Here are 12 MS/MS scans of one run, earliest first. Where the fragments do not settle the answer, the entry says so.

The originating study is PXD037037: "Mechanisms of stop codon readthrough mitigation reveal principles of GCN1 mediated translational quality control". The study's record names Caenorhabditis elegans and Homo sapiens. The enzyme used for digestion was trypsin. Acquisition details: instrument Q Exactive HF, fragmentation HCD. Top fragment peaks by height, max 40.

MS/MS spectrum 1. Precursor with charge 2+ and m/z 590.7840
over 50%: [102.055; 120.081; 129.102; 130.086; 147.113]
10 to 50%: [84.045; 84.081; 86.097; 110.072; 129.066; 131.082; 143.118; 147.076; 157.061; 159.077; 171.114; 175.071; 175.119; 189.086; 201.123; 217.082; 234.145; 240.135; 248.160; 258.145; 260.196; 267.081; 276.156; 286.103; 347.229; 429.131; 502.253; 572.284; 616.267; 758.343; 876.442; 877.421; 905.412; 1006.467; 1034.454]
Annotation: y1 147.11 | y2 234.15 | y3 347.23 | y8 876.44 | b2 175.07 | y1-H2O 129.10 | y1-NH3 130.09 | b2-H2O 157.06 | b3-H2O 286.10 | a2 147.08 | Imm-E-H2O 84.05 | Imm-K-NH3 84.08 | Imm-L/I 86.10 | Imm-E 102.06
Proposed sequence: SSESDNNVISK isolated at M+1 (confidence 0.95)
Mods: none
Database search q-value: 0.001
Protein's organism: Caenorhabditis elegans

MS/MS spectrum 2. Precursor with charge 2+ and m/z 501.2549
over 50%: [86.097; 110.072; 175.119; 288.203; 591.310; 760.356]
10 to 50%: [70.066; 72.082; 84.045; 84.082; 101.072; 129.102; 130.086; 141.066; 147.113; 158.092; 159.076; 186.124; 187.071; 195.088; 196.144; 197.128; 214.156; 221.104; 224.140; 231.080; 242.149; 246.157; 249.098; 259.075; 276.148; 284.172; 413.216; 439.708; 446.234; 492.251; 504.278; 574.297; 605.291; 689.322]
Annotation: y1 175.12 | y2 246.16 | y4 446.23 | y5 574.30 | y6 689.32 | y7 760.36 | b2 242.15 | y1-NH3 158.09 | b2-H2O 224.14 | a1 101.07 | a2 214.16 | precursor-H2O 2+ 492.25 | Imm-Q-NH3 84.05 | Imm-L/I 86.10
Proposed sequence: QLADQAQ(deam)AR (confidence 0.95)
Mods: deamidation on Q7
Precursor mass error: +1.5 ppm
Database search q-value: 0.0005
Protein's organism: Caenorhabditis elegans

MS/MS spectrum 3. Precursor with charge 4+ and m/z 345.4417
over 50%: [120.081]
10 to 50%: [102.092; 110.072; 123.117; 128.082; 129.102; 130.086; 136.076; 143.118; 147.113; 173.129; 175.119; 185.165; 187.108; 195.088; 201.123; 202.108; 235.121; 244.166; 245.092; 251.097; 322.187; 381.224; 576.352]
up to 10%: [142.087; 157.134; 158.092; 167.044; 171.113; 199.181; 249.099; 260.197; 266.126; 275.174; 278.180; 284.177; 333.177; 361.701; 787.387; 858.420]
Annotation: y1 175.12 | y2 322.19 | y6 787.39 | y7 858.42 | y1-NH3 158.09 | a2 185.17 | int. GHA 266.13 | Imm-H 110.07 | Imm-F 120.08
Proposed sequence: IVIGHAVHNDFR isolated at M+1 (confidence 0.75)

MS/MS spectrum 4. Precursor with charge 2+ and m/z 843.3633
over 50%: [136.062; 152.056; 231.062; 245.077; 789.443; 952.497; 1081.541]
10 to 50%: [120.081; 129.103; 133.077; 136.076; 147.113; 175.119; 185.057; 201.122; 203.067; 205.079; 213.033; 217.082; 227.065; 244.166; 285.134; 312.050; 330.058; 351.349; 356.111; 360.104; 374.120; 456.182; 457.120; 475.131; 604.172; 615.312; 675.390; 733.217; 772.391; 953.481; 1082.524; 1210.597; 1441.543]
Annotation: y1 147.11 | y2 244.17 | y6 675.39 | y7 789.44 | y8 952.50 | y9 1081.54 | y10 1210.60 | b2 231.06 | b3 360.10 | b4 475.13 | b5 604.17 | b6 733.22 | b12 1441.54 | y1-H2O 129.10 | b4-H2O 457.12 | a2 203.07 | int. DE-CO 217.08 | int. DE-H2O 227.07 | int. DE 245.08 | int. EDE-H2O 356.11 | int. EDE 374.12 | Imm-F 120.08 | Imm-Y 136.08
Proposed sequence: DDEDEEYNGFARPK isolated at M+1 (confidence 0.99)
Mods: none
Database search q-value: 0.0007
Protein's organism: Caenorhabditis elegans

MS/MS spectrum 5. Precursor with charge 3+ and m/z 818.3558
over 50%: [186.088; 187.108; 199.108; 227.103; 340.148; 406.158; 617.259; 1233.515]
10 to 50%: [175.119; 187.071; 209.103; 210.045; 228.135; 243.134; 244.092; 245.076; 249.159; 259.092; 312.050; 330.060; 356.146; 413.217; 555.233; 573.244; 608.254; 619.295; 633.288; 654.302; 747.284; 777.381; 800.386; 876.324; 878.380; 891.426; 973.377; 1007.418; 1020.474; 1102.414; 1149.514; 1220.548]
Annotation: y5 619.30 | y8 878.38 | y9 1007.42 | y11 1233.52 | y11 2+ 617.26 | b7 777.38 | b9 891.43 | b10 1020.47 | b11 1149.51 | b12 1220.55 | y2-H2O 243.13 | y11-H2O 2+ 608.25 | a2 249.16 | int. GAG 186.09 | int. DAG 244.09 | int. PEE 356.15
Proposed sequence: LYK(cm)DAGAGGEEAPEEGSDDKDEL (confidence 0.35)

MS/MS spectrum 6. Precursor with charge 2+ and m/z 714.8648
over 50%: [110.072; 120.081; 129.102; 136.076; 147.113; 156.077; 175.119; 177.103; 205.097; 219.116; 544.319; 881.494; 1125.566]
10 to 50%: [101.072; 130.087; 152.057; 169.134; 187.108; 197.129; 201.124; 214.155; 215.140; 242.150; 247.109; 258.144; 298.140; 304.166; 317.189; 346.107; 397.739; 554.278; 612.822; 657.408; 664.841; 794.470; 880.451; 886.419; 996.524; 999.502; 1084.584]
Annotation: y1 175.12 | y7 886.42 | y8 999.50 | b3-H2O 298.14 | Imm-H 110.07
Proposed sequence: ESVILVDTVC(cam)HR isolated at M+1 (confidence 0.35)

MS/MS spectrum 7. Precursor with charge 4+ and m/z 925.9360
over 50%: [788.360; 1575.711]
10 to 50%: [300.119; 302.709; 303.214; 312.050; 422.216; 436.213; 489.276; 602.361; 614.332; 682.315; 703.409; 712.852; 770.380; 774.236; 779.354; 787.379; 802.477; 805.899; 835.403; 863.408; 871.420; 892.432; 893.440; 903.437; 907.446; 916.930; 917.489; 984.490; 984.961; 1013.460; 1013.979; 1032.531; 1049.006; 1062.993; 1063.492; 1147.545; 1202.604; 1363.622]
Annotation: y2 303.21 | y4 489.28 | y5 602.36 | y6 703.41 | y7 802.48 | y8 917.49 | y9 1032.53 | y10 1147.55 | y12 1363.62 | y12 2+ 682.32 | y14 1575.71 | y14 2+ 788.36 | b8 871.42 | b8 2+ 436.21 | b9 984.49 | b14 2+ 770.38 | b15 2+ 805.90 | b16 2+ 863.41 | b18 2+ 984.96 | b19 2+ 1013.46 | b20 2+ 1062.99 | y14-H2O 2+ 779.35 | int. PDS 300.12 | b20 2+ isotope 1063.49
Proposed sequence: APATQQHHLPITEDADQDGVPDSEDDDVTLADRK isolated at M+1 (confidence 0.99)
Mods: none
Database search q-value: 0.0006
Protein's organism: Caenorhabditis elegans

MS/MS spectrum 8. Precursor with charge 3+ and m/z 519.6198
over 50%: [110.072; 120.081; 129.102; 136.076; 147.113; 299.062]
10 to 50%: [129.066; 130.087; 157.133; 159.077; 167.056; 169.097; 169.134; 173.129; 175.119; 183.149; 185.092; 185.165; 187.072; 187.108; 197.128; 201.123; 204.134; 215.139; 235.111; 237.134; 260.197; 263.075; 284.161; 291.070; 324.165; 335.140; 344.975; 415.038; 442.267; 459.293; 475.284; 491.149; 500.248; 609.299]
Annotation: y1 147.11 | y2 260.20 | y4 459.29 | b2 187.07 | b5 609.30 | b8 2+ 500.25 | y1-H2O 129.10 | y1-NH3 130.09 | y4-NH3 442.27 | a2 159.08 | Imm-H 110.07 | Imm-Y 136.08
Proposed sequence: DAVHK(cm)LYNVQALK (confidence 0.70)

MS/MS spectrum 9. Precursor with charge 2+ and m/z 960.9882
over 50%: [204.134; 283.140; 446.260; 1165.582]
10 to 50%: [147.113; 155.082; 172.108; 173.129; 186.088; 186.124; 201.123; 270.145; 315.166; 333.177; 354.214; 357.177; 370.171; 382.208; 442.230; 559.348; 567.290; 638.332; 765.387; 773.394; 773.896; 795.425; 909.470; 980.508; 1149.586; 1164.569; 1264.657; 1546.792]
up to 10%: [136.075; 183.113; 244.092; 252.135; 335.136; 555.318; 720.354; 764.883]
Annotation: no ion series assigned
Proposed sequence: no peptide assigned

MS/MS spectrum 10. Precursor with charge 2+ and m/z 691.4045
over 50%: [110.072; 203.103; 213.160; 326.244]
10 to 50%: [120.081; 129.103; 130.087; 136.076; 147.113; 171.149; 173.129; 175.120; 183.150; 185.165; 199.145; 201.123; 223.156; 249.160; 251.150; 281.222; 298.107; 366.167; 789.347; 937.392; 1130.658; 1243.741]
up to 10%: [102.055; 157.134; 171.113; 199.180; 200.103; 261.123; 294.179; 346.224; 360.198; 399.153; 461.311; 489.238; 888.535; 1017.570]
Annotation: y1 147.11 | y2 294.18 | y7 888.54 | y8 1017.57 | y9 1130.66 | y10 1243.74 | b2 251.15 | y1-H2O 129.10 | y1-NH3 130.09 | b3-H2O 346.22 | a2 223.16 | Imm-E 102.06 | Imm-H 110.07 | Imm-F 120.08
Proposed sequence: HLIELRPVEFK isolated at M+1 (confidence 0.99)
Mods: none
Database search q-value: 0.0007
Protein's organism: Caenorhabditis elegans

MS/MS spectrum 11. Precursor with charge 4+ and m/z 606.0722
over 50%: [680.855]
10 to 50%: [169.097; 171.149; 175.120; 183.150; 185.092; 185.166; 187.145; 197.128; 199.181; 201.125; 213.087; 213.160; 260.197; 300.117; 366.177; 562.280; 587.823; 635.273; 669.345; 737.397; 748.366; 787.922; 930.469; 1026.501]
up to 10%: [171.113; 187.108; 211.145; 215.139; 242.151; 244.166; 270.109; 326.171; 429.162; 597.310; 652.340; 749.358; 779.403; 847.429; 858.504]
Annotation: y1 175.12 | y7 858.50 | y9 2+ 587.82 | y10 2+ 652.34 | y11 2+ 680.86 | y12 2+ 737.40 | y13 2+ 787.92 | b3 366.18 | b6 635.27 | b7 748.37 | b8 847.43 | y13-NH3 2+ 779.40 | b9-H2O 930.47 | a2 201.13 | int. IG 171.11 | int. PL-CO 183.15 | int. LV-CO 185.17 | int. TI-CO 187.15 | int. TI-H2O 197.13 | int. PL 211.15 | int. LV 213.16 | int. TI 215.14 | int. PGD 270.11
Proposed sequence: DIHPGDLVTIGEC(cam)RPLSK(cm)TVR (confidence 0.70)

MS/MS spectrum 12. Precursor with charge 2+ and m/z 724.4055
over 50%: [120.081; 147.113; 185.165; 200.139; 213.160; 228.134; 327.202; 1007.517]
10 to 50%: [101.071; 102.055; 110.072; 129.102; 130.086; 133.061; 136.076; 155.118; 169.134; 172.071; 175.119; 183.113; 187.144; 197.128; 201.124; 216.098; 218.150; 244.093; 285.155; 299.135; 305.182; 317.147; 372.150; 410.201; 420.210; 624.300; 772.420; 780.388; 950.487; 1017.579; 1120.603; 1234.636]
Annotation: y1 147.11 | y2 218.15 | y3 305.18 | y4 420.21 | y6 624.30 | y8 780.39 | y10 950.49 | y11 1007.52 | y12 1120.60 | y13 1234.64 | b2 213.16 | b3 327.20 | y1-H2O 129.10 | y1-NH3 130.09 | y2-H2O 200.14 | y2-NH3 201.12 | a2 185.17 | int. IN 228.13 | int. NIG 285.16 | Imm-F 120.08
Proposed sequence: VINIGGLGVGFDSAK isolated at M+1 (confidence 0.90)
Mods: none